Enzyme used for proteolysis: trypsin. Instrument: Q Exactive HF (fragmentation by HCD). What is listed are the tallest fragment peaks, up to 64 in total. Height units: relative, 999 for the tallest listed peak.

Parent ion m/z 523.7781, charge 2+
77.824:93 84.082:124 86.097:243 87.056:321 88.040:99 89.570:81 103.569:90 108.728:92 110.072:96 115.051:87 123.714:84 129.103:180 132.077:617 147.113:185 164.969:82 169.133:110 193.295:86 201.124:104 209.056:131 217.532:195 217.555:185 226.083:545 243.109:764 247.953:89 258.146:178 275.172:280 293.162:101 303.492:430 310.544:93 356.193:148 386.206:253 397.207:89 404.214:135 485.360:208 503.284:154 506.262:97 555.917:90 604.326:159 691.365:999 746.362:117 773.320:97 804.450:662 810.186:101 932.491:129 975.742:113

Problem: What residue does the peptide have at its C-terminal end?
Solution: Lysine, K.

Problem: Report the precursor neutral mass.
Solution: Result 1045.542 Da; calc: (m/z − 1.00728) × 2.

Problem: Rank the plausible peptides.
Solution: NQLSTVEQK
Assignment confidence: secure, 99%
Other possibilities: n/a

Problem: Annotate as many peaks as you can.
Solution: imm(K-NH3) (84.082); imm(L/I) (86.097); a1 (87.056); y1-H2O (129.103); y1 (147.113); internal LS (201.124); b2-NH3 (226.083); b2 (243.109); y2-NH3 (258.146); y2 (275.172); b3 (356.193); y3-H2O (386.206); y3 (404.214); y4 (503.284); y5 (604.326); y6 (691.365); y7 (804.450)